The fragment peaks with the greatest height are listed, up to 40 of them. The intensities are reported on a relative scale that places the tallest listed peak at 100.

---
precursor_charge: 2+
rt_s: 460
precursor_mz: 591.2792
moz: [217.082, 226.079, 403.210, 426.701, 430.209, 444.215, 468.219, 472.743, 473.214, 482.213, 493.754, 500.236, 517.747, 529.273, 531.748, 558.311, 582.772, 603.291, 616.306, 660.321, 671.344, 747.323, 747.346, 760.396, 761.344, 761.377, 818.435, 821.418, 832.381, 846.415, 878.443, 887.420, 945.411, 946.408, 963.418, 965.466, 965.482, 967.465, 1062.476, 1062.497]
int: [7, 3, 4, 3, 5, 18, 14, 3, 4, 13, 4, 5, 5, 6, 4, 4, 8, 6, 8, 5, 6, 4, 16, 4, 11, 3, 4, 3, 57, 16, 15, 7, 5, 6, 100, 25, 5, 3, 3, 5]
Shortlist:
- SESGSGKGAAMVT (confident)
Mods: none | Formula: C46H80N14O20S | Calculated mass: 1180.5394 Da | Backbone bonds with an ion: 7 of 12 | Source protein: Hexokinase-1 (Hk1, P17710) | Taxon: Mus musculus | Order taken from the database: S1-E2, S5-A9
Peak identities: 217.082 is b2+, 473.214 is b11-H2O++, 482.213 is b11++, 531.748 is b12++, 761.344 is b9+, 821.418 is y9+, 832.381 is b10+, 878.443 is y10+, 945.411 is b11-H2O+, 963.418 is b11+, 965.466 is y11+, 1062.497 is b12+

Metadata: The sample analysed here came from Mus musculus. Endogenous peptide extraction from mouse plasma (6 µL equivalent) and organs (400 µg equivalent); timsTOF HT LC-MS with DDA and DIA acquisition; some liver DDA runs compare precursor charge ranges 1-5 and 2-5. No digest: the peptides were measured without adding a protease. Tandem mass spectra were obtained on timsTOF HT.